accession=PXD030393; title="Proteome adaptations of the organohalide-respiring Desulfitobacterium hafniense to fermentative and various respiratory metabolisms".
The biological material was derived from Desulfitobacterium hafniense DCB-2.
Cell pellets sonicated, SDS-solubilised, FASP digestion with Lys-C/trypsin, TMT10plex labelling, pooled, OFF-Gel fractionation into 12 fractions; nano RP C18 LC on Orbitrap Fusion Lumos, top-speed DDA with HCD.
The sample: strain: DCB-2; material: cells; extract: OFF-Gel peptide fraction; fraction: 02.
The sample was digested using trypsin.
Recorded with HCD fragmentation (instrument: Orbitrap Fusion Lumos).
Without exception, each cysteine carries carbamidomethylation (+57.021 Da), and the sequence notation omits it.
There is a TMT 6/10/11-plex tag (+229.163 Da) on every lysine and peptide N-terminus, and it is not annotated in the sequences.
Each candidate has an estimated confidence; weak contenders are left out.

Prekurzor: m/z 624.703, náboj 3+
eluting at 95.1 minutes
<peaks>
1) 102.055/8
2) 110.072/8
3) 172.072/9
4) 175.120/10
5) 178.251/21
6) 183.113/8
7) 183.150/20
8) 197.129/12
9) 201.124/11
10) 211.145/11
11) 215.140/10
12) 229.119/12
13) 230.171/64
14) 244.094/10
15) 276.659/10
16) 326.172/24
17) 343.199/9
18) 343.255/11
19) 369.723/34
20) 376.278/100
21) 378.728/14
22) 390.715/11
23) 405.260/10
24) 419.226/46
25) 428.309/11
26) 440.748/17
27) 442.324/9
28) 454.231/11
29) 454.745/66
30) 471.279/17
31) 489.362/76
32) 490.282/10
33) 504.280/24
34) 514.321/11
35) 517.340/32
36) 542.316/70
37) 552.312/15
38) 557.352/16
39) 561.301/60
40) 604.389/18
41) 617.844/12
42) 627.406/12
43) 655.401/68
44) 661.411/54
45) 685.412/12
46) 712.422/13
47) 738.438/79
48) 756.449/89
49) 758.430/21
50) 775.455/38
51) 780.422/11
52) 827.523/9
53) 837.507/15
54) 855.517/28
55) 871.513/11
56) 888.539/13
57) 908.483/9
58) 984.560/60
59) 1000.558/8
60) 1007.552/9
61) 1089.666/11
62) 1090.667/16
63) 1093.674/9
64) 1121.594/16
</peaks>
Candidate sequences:
1. PGSALTVELNGDIK, 0.99
Calculated monoisotopic mass: 1871.0770 Da; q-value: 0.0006; From protein: Cell division protein (Dhaf_2994, B8FYU4); Location: 422-435; Organism: Desulfitobacterium hafniense; Neutral mass: 1871.087 Da; Order not shown by the fragments: P1-S3
Peak assignments: y1 = 376.278 | y2 = 489.362 | y3 = 604.389 | y4 = 661.411 | y5 = 775.455 | y6 = 888.539 | b3 = 471.279 | b4 = 542.316 | b5 = 655.401 | b6 = 756.449 | b7 = 855.517 | b8 = 984.560 | y5-NH3 = 758.430 | y6-NH3 = 871.513 | y7-NH3 = 1000.558 | b6-H2O = 738.438 | b7-H2O = 837.507 | a4 = 514.321 | a5 = 627.406 | a7 = 827.523 | int. NG = 172.072 | int. TV-H2O = 183.113 | int. LT-H2O = 197.129 | int. TV = 201.124 | int. LT = 215.140 | int. VE = 229.119 | immonium E = 102.055 | cleaved tag = 230.171